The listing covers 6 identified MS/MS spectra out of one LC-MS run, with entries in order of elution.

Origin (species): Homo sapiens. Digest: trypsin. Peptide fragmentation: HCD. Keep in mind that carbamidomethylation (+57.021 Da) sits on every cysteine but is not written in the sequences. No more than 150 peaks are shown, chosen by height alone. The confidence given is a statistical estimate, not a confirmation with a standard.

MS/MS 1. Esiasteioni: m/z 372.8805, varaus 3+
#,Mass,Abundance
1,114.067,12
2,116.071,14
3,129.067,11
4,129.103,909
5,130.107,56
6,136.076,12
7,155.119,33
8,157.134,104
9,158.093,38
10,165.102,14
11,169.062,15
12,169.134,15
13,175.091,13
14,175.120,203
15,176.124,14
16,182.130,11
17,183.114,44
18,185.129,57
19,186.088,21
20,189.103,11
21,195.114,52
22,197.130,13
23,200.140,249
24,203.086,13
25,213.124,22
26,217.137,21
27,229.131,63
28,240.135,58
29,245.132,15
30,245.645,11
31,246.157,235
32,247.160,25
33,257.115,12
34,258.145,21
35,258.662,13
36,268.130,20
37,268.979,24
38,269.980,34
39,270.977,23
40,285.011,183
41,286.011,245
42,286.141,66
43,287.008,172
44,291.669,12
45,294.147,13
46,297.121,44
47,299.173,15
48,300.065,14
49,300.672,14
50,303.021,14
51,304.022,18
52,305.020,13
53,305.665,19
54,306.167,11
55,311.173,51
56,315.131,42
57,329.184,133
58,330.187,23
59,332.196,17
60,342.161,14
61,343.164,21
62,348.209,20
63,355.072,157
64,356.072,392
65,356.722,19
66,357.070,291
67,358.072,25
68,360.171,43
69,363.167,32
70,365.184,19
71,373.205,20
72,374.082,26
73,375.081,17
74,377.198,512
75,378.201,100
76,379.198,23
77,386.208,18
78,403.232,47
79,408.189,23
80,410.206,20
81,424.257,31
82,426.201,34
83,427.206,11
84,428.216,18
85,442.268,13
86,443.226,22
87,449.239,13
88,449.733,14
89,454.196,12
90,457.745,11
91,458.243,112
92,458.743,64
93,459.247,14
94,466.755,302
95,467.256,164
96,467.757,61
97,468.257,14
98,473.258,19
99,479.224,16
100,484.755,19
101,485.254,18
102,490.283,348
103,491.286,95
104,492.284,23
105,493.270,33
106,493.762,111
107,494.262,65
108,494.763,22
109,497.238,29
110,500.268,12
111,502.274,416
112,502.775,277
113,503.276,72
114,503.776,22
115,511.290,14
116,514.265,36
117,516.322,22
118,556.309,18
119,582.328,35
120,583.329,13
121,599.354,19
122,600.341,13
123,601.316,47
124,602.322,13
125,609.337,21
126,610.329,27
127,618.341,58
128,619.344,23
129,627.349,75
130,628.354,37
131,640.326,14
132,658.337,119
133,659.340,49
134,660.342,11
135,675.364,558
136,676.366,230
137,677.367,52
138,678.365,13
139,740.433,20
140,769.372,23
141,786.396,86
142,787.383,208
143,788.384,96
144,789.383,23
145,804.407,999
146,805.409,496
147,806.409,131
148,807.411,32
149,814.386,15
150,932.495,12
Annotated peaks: 175.120: y(1), 246.157: y(2), 377.198: y(3), 189.103: y(3)(2+), 490.283: y(4), 245.645: y(4)(2+), 618.341: y(5), 675.364: y(6), 804.407: y(7), 932.495: y(8), 466.755: y(8)(2+), 502.274: y(9)(2+), 185.129: b(2), 442.268: b(4), 627.349: b(6), 740.433: b(7), 158.093: y(1)-NH3, 229.131: y(2)-NH3, 360.171: y(3)-NH3, 473.258: y(4)-NH3, 601.316: y(5)-NH3, 658.337: y(6)-NH3, 786.396: y(7)-H2O, 787.383: y(7)-NH3, 457.745: y(8)-H2O(2+), 458.243: y(8)-NH3(2+), 493.270: y(9)-H2O(2+), 493.762: y(9)-NH3(2+), 424.257: b(4)-H2O, 213.124: b(4)-NH3(2+), 609.337: b(6)-H2O, 305.665: b(6)-NH3(2+), 157.134: a(2), 599.354: a(6), 175.091: int. MA-CO, 186.088: int. GQ, 200.140: int. AK, 203.086: int. MA, 217.137: int. LM-CO, 240.135: int. KE-H2O, 245.132: int. LM, 258.145: int. KE, 297.121: int. EGQ-H2O, 299.173: int. GQL, 311.173: int. AKE-H2O, 315.131: int. EGQ, 329.184: int. AKE, 386.208: int. AKEG, 428.216: int. EGQL, 443.226: int. KEGQ, 176.124: y(1) isotope, 247.160: y(2) isotope, 306.167: b(6)-NH3(2+) isotope, 330.187: int. AKE isotope, 378.201: y(3) isotope, 458.743: y(8)-NH3(2+) isotope, 459.247: y(8)-NH3(2+) 2nd isotope, 467.256: y(8)(2+) isotope, 467.757: y(8)(2+) 2nd isotope, 468.257: y(8)(2+) 3rd isotope, 491.286: y(4) isotope, 492.284: y(4) 2nd isotope, 494.262: y(9)-NH3(2+) isotope, 494.763: y(9)-NH3(2+) 2nd isotope, 502.775: y(9)(2+) isotope, 503.276: y(9)(2+) 2nd isotope, 503.776: y(9)(2+) 3rd isotope, 602.322: y(5)-NH3 isotope, 619.344: y(5) isotope, 628.354: b(6) isotope, 659.340: y(6)-NH3 isotope, 660.342: y(6)-NH3 2nd isotope, 676.366: y(6) isotope, 677.367: y(6) 2nd isotope, 678.365: y(6) 3rd isotope, 788.384: y(7)-NH3 isotope, 789.383: y(7)-NH3 2nd isotope, 805.409: y(7) isotope, 806.409: y(7) 2nd isotope, 807.411: y(7) 3rd isotope
Plausible peptides:
* IAKEGQLMAR (0.99)
Modifications: none | Chemical formula: C47H85N15O14S | Calculated monoisotopic mass: 1115.6121 Da | Explained intensity: 68% | Bonds covered: 9 of 9 | Measured neutral mass: 1115.620 Da

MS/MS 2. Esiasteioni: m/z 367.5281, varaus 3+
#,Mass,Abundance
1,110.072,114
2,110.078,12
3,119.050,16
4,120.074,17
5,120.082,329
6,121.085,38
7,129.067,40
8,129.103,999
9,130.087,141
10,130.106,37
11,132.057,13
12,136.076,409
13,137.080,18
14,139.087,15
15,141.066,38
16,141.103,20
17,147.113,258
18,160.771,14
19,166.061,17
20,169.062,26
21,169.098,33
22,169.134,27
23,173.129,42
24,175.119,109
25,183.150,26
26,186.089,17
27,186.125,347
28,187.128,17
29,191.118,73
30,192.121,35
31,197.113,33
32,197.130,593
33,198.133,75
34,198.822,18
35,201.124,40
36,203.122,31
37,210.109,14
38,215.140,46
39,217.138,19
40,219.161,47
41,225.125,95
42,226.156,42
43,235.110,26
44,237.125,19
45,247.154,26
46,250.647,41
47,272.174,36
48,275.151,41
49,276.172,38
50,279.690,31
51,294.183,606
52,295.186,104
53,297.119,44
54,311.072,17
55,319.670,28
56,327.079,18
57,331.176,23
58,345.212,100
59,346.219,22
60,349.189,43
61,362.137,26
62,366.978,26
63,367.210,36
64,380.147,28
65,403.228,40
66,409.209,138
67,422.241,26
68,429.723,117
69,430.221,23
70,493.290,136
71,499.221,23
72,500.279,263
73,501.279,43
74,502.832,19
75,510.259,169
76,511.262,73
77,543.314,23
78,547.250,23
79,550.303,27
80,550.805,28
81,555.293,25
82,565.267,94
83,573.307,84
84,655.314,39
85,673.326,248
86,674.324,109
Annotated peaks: 147.113: y(1), 294.183: y(2), 409.209: y(3), 510.259: y(4), 673.326: y(5), 429.723: y(7)(2+), 129.103: y(1)-H2O, 130.087: y(1)-NH3, 276.172: y(2)-H2O, 655.314: y(5)-H2O, 225.125: b(2)-H2O, 573.307: b(5)-H2O, 215.140: a(2), 349.189: int. GKY, 362.137: int. YTD-H2O, 380.147: int. YTD, 120.082: imm F, 136.076: imm Y, 121.085: imm F isotope, 130.106: y(1)-H2O isotope, 137.080: imm Y isotope, 295.186: y(2) isotope, 430.221: y(7)(2+) isotope, 511.262: y(4) isotope, 674.324: y(5) isotope
Plausible peptides:
* (+42.01)-SLGKYTDFK (0.99)
Modifications: acetylation on the N-terminus | Chemical formula: C51H77N11O16 | Calculated monoisotopic mass: 1099.5550 Da | Explained intensity: 56% | Bonds covered: 6 of 8 | Measured neutral mass: 1099.562 Da

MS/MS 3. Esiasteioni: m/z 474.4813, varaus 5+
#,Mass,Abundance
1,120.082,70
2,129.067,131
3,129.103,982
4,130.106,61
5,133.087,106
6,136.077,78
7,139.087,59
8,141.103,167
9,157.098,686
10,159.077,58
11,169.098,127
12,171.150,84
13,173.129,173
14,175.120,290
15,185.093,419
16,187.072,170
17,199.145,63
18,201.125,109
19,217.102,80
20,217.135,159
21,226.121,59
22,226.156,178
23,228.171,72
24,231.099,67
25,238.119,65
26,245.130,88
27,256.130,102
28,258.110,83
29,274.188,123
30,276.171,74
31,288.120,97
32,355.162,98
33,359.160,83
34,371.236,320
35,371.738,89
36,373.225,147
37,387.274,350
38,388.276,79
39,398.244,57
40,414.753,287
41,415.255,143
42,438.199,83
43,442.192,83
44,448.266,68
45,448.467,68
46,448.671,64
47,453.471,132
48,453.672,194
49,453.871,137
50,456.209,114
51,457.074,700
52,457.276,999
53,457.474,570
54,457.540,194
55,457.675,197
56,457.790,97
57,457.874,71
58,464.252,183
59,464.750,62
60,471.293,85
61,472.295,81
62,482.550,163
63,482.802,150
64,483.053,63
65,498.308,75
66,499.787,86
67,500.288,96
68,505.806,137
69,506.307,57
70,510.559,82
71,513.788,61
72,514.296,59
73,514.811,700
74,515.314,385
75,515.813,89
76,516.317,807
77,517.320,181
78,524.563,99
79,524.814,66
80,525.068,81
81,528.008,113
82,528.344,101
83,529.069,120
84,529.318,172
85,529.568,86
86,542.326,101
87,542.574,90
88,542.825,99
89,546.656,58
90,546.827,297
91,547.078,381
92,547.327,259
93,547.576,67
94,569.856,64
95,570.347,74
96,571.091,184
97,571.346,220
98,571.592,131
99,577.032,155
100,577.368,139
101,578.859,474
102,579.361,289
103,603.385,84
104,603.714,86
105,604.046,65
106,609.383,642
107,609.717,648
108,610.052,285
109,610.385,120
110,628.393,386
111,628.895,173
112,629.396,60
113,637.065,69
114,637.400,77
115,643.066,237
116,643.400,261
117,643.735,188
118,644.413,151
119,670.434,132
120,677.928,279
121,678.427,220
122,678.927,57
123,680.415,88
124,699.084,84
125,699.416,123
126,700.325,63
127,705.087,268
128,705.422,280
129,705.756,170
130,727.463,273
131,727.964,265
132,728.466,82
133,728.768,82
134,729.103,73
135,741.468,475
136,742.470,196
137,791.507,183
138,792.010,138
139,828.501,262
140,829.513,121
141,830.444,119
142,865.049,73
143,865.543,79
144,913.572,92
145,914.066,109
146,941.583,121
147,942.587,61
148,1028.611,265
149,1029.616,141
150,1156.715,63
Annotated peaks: 175.120: y(1), 274.188: y(2), 387.274: y(3), 516.317: y(4), 644.413: y(5), 741.468: y(6), 371.236: y(6)(2+), 828.501: y(7), 414.753: y(7)(2+), 941.583: y(8), 471.293: y(8)(2+), 1028.611: y(9), 514.811: y(9)(2+), 1156.715: y(10), 578.859: y(10)(2+), 628.393: y(11)(2+), 677.928: y(12)(2+), 727.463: y(13)(2+), 791.507: y(14)(2+), 528.008: y(14)(3+), 865.049: y(15)(2+), 577.032: y(15)(3+), 913.572: y(16)(2+), 609.383: y(16)(3+), 643.066: y(17)(3+), 705.087: y(19)(3+), 728.768: y(20)(3+), 457.074: y(21)(5+), 185.093: b(2), 256.130: b(3), 442.192: b(5), 498.308: y(4)-H2O, 505.806: y(9)-H2O(2+), 569.856: y(10)-H2O(2+), 570.347: y(10)-NH3(2+), 238.119: b(3)-H2O, 157.098: a(2), 129.067: int. AG, 141.103: int. PA-CO, 159.077: int. GE-CO, 169.098: int. PA, 171.150: int. VV-CO, 173.129: int. SL-CO, 187.072: int. GE, 199.145: int. VV, 201.125: int. SL, 217.135: int. PF-CO, 226.121: int. PAG, 226.156: int. PK, 228.171: int. KV, 231.099: int. ET, 245.130: int. PF, 258.110: int. AGE, 276.171: int. FK, 288.120: int. GET, 355.162: int. PAGE, 359.160: int. AGET, 373.225: int. PFK, 456.209: int. PAGET, 472.295: int. PFKV, 670.434: int. PFKVVV, 120.082: imm F, 371.738: y(6)(2+) isotope, 388.276: y(3) isotope, 415.255: y(7)(2+) isotope, 457.276: y(21)(5+) isotope, 457.474: y(21)(5+) 2nd isotope, 457.675: y(21)(5+) 3rd isotope, 506.307: y(9)-H2O(2+) isotope, 515.314: y(9)(2+) isotope, 515.813: y(9)(2+) 2nd isotope, 517.320: y(4) isotope, 528.344: y(14)(3+) isotope, 577.368: y(15)(3+) isotope, 579.361: y(10)(2+) isotope, 609.717: y(16)(3+) isotope, 610.052: y(16)(3+) 2nd isotope, 610.385: y(16)(3+) 3rd isotope, 628.895: y(11)(2+) isotope, 629.396: y(11)(2+) 2nd isotope, 643.400: y(17)(3+) isotope, 643.735: y(17)(3+) 2nd isotope, 678.427: y(12)(2+) isotope, 678.927: y(12)(2+) 2nd isotope, 705.422: y(19)(3+) isotope, 705.756: y(19)(3+) 2nd isotope, 727.964: y(13)(2+) isotope, 728.466: y(13)(2+) 2nd isotope, 729.103: y(20)(3+) isotope, 742.470: y(6) isotope, 792.010: y(14)(2+) isotope, 865.543: y(15)(2+) isotope, 914.066: y(16)(2+) isotope, 942.587: y(8) isotope, 1029.616: y(9) isotope
Plausible peptides:
* SPAGETPFKVVVKSLSPKELVR (0.99)
Modifications: none | Chemical formula: C108H182N28O31 | Calculated monoisotopic mass: 2367.3526 Da | Explained intensity: 74% | Bonds covered: 20 of 21 | Measured neutral mass: 2367.370 Da

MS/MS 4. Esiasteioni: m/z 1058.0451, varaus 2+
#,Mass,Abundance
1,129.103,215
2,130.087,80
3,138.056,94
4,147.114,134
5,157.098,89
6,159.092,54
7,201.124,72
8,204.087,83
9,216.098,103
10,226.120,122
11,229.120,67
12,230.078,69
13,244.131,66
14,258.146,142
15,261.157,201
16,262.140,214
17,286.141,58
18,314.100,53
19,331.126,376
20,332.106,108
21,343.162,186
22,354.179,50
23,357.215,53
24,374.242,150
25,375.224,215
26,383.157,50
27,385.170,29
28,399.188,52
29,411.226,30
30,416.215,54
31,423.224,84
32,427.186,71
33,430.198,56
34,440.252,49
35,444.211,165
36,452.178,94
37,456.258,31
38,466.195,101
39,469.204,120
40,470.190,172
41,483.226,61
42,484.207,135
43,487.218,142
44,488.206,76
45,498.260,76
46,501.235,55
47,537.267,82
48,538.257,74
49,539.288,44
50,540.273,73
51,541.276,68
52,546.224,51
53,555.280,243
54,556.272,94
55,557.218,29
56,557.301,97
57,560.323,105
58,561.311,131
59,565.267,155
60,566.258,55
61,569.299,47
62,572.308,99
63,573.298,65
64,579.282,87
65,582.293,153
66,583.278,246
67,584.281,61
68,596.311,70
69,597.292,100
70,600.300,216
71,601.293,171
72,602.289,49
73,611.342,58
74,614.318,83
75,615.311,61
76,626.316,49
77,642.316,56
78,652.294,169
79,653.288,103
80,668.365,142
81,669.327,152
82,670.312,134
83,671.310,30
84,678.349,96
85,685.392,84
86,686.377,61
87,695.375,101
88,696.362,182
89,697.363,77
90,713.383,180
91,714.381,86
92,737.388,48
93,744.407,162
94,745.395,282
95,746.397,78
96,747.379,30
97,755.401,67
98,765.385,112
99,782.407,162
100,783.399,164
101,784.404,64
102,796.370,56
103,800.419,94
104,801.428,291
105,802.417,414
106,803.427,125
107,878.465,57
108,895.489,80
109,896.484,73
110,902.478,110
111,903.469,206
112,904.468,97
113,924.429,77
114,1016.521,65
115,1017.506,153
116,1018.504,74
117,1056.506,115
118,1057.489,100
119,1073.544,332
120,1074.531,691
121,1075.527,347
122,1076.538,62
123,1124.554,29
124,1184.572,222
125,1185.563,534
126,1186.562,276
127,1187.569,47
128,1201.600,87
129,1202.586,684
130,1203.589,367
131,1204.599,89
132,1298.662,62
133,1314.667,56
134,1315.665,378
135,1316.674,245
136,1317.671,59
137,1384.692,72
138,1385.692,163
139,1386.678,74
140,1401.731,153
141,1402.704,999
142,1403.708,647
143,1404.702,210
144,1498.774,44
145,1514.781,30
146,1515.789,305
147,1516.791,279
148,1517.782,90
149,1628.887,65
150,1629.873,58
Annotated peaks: 147.114: y(1), 261.157: y(2), 374.242: y(3), 560.323: y(4), 744.407: y(6), 801.428: y(7), 902.478: y(8), 1017.506: y(9), 1074.531: y(10), 1202.586: y(11), 1315.665: y(12), 1402.704: y(13), 1515.789: y(14), 1628.887: y(15), 157.098: b(2), 258.146: b(3), 487.218: b(5), 600.300: b(6), 713.383: b(7), 800.419: b(8), 1314.667: b(13), 130.087: y(1)-NH3, 244.131: y(2)-NH3, 357.215: y(3)-NH3, 1184.572: y(11)-H2O, 1185.563: y(11)-NH3, 1384.692: y(13)-H2O, 1498.774: y(14)-NH3, 354.179: b(4)-H2O, 469.204: b(5)-H2O, 470.190: b(5)-NH3, 582.293: b(6)-H2O, 583.278: b(6)-NH3, 695.375: b(7)-H2O, 696.362: b(7)-NH3, 782.407: b(8)-H2O, 783.399: b(8)-NH3, 895.489: b(9)-H2O, 129.103: a(2), 572.308: a(6), 685.392: a(7), 201.124: int. VT, 216.098: int. TN, 229.120: int. DL, 230.078: int. ND, 331.126: int. TND, 343.162: int. NDL, 430.198: int. VTND, 444.211: int. TNDL, 159.092: imm W, 584.281: b(6)-NH3 isotope, 697.363: b(7)-NH3 isotope, 714.381: b(7) isotope, 784.404: b(8)-NH3 isotope, 1018.504: y(9) isotope, 1075.527: y(10) isotope, 1076.538: y(10) 2nd isotope, 1186.562: y(11)-NH3 isotope, 1187.569: y(11)-NH3 2nd isotope, 1203.589: y(11) isotope, 1204.599: y(11) 2nd isotope, 1316.674: y(12) isotope, 1317.671: y(12) 2nd isotope, 1403.708: y(13) isotope, 1404.702: y(13) 2nd isotope, 1516.791: y(14) isotope, 1517.782: y(14) 2nd isotope
Plausible peptides:
* GVTNDLLSIQGN(+0.98)TGPSWINK (0.85)
* GVTNDLLSIQ(+0.98)GNTGPSWINK (0.05)
* GVTNDLLSIQGNTGPSWIN(+0.98)K (0.05)
Modifications: deamidation on N12 | Chemical formula: C92H147N25O32 | Calculated monoisotopic mass: 2114.0644 Da | Explained intensity: 61% | Bonds covered: 16 of 19 | Measured neutral mass: 2114.076 Da

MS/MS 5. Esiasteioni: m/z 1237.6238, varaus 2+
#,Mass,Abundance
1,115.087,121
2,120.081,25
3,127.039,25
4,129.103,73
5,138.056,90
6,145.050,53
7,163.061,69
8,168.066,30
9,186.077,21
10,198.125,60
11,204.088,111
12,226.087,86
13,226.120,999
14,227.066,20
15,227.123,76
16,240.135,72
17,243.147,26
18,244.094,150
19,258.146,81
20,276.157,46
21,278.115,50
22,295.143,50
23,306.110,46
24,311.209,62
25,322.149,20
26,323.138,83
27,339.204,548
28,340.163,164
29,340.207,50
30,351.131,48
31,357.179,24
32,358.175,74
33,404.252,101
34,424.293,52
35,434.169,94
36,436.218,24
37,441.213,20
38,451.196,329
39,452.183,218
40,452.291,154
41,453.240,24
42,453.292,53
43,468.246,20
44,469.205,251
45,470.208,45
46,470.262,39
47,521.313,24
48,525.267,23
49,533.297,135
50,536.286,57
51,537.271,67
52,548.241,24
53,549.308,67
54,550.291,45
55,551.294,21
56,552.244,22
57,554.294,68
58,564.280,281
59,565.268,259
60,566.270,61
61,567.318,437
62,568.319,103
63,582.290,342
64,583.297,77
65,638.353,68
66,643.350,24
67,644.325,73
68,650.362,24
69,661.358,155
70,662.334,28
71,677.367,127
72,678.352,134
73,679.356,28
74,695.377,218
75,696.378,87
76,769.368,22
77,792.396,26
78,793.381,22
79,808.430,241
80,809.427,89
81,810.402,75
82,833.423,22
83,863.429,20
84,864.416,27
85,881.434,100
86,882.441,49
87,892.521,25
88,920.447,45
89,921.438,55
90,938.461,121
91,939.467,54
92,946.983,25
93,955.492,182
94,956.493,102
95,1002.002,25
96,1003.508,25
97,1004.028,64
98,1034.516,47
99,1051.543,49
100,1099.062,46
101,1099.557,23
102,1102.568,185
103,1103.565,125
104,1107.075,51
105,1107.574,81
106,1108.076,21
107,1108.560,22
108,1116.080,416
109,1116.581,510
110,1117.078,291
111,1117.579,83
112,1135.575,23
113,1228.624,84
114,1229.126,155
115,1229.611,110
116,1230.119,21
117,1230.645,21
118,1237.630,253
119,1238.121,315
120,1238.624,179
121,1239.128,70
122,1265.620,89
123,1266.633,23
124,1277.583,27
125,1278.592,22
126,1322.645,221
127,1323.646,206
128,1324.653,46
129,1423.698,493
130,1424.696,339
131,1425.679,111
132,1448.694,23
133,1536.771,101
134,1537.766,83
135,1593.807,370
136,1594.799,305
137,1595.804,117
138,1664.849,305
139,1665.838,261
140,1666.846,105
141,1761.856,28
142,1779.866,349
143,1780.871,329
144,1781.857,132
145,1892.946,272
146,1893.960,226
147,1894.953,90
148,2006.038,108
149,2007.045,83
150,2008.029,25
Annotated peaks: 276.157: y(2), 404.252: y(3), 533.297: y(4), 661.358: y(5), 808.430: y(6), 955.492: y(7), 1102.568: y(8), 1265.620: y(9), 1322.645: y(10), 1423.698: y(11), 1536.771: y(12), 1593.807: y(13), 1664.849: y(14), 1779.866: y(15), 1892.946: y(16), 946.983: y(16)(2+), 2006.038: y(17), 1003.508: y(17)(2+), 1116.080: y(19)(2+), 244.094: b(2), 469.205: b(4), 582.290: b(5), 695.377: b(6), 810.402: b(7), 881.434: b(8), 938.461: b(9), 1051.543: b(10), 129.103: y(1)-H2O, 258.146: y(2)-H2O, 643.350: y(5)-H2O, 644.325: y(5)-NH3, 1761.856: y(15)-H2O, 1107.075: y(19)-H2O(2+), 1107.574: y(19)-NH3(2+), 226.087: b(2)-H2O, 227.066: b(2)-NH3, 323.138: b(3)-H2O, 451.196: b(4)-H2O, 452.183: b(4)-NH3, 564.280: b(5)-H2O, 565.268: b(5)-NH3, 677.367: b(6)-H2O, 678.352: b(6)-NH3, 792.396: b(7)-H2O, 793.381: b(7)-NH3, 863.429: b(8)-H2O, 864.416: b(8)-NH3, 920.447: b(9)-H2O, 921.438: b(9)-NH3, 1034.516: b(10)-NH3, 1135.575: b(11)-NH3, 441.213: a(4), 554.294: a(5), 1228.624: precursor-H2O(2+), 1229.126: precursor-NH3(2+), 198.125: int. PQ-CO, 226.120: int. PQ, 295.143: int. FF, 339.204: int. PQL, 340.163: int. NPQ, 357.179: int. LDAG, 452.291: int. PQLL, 470.262: int. QLLD, 552.244: int. FFQE, 567.318: int. PQLLD, 638.353: int. PQLLDA, 120.081: imm F, 227.123: int. PQ isotope, 340.207: int. PQL isotope, 453.292: int. PQLL isotope, 470.208: b(4) isotope, 566.270: b(5)-NH3 isotope, 568.319: int. PQLLD isotope, 583.297: b(5) isotope, 679.356: b(6)-NH3 isotope, 696.378: b(6) isotope, 809.427: y(6) isotope, 882.441: b(8) isotope, 939.467: b(9) isotope, 956.493: y(7) isotope, 1103.565: y(8) isotope, 1108.076: y(19)-NH3(2+) isotope, 1116.581: y(19)(2+) isotope, 1117.078: y(19)(2+) 2nd isotope, 1117.579: y(19)(2+) 3rd isotope, 1266.633: y(9) isotope, 1323.646: y(10) isotope, 1324.653: y(10) 2nd isotope, 1424.696: y(11) isotope, 1537.766: y(12) isotope, 1594.799: y(13) isotope, 1595.804: y(13) 2nd isotope, 1665.838: y(14) isotope, 1666.846: y(14) 2nd isotope, 1780.871: y(15) isotope, 1893.960: y(16) isotope, 1894.953: y(16) 2nd isotope, 2007.045: y(17) isotope
Plausible peptides:
* ENPQLLDAGITGYFFFQEKEK (0.99)
Modifications: none | Chemical formula: C115H168N26O35 | Calculated monoisotopic mass: 2473.2165 Da | Explained intensity: 82% | Bonds covered: 17 of 20 | Measured neutral mass: 2473.233 Da

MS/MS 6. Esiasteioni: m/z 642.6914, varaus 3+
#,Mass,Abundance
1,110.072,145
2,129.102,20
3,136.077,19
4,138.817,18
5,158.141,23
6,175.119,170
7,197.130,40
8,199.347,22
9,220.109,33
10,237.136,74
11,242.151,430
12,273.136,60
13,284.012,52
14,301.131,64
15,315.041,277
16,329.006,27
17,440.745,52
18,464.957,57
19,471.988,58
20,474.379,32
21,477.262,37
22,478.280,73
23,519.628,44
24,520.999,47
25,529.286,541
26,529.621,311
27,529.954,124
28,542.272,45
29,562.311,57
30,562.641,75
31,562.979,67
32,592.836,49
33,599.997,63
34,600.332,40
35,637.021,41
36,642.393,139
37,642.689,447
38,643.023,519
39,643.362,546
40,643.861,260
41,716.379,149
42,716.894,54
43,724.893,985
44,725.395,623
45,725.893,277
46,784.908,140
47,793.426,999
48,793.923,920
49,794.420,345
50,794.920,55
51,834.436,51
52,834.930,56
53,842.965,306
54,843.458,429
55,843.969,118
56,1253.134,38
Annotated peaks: 175.119: y(1), 592.836: y(9)(2+), 724.893: y(11)(2+), 793.426: y(12)(2+), 842.965: y(13)(2+), 562.311: y(13)(3+), 242.151: b(3), 478.280: b(5), 716.894: b(13)(2+), 477.262: y(3)-NH3, 716.379: y(11)-NH3(2+), 784.908: y(12)-NH3(2+), 834.436: y(13)-NH3(2+), 637.021: precursor-NH3(3+), 642.689: precursor(3+), 237.136: int. VH, 273.136: int. HY-CO, 301.131: int. HY, 110.072: imm H, 136.077: imm Y, 562.641: y(13)(3+) isotope, 562.979: y(13)(3+) 2nd isotope, 643.023: precursor(3+) isotope, 643.362: precursor(3+) 2nd isotope, 725.395: y(11)(2+) isotope, 725.893: y(11)(2+) 2nd isotope, 793.923: y(12)(2+) isotope, 794.420: y(12)(2+) 2nd isotope, 794.920: y(12)(2+) 3rd isotope, 834.930: y(13)-NH3(2+) isotope
Plausible peptides:
* GAIVHYTILNNHVYRR (0.90)
Modifications: none | Chemical formula: C87H136N28O22 | Calculated monoisotopic mass: 1925.0384 Da | Explained intensity: 73% | Bonds covered: 6 of 15 | Measured neutral mass: 1925.052 Da